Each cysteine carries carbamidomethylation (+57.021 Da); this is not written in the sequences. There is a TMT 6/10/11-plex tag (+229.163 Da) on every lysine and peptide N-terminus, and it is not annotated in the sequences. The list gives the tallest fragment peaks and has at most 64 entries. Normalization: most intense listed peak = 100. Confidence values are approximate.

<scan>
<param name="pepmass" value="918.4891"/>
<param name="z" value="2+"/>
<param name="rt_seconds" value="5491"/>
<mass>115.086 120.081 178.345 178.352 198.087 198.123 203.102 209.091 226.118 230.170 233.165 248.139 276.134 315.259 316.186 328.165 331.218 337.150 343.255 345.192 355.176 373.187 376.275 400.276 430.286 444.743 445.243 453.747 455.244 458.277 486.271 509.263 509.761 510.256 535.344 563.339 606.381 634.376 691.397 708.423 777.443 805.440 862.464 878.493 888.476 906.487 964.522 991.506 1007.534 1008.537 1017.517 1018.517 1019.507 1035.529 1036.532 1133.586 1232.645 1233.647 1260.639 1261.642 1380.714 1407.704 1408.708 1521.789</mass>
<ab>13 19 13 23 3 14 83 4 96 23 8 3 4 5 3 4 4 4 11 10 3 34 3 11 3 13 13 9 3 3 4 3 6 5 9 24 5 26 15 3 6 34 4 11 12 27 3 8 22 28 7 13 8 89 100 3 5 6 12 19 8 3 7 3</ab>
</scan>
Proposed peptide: LGYAGNTEPQFIIPS - 99%
Formula: C82[13C]4H131N18[15N]O25; Explained intensity: 74%; Backbone bonds with an ion: 12 of 14; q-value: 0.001; Measured neutral mass: 1834.964 Da; Specificity: one end was not made by the enzyme
Identified fragments: {"1036.532": "b8 isotope", "226.118": "internal-PQ", "1035.529": "b8", "203.102": "y2", "373.187": "internal-PQF", "805.440": "b6", "906.487": "b7", "634.376": "b4", "563.339": "b3", "230.170": "intact tag", "1007.534": "a8", "120.081": "immonium F", "691.397": "b5", "198.123": "internal-PQ-CO", "1260.639": "b10", "888.476": "b7-H2O", "878.493": "a7", "400.276": "b2", "343.255": "b1", "535.344": "a3", "1017.517": "b8-H2O", "1233.647": "a10 isotope", "777.443": "a6", "1232.645": "a10", "315.259": "a1", "606.381": "a4", "486.271": "internal-PQFI", "276.134": "internal-QF", "316.186": "y3", "1407.704": "b11", "248.139": "internal-QF-CO"}

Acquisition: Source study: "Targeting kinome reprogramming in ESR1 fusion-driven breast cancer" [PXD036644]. Organisms in this study: Homo sapiens and Mus musculus. The sample: material: patient-derived xenograft tumor; clinical group: ER-positive breast cancer; fraction: 05. Digestion protease: trypsin. For these measurements the instrument was LTQ Orbitrap and fragmentation was done by HCD.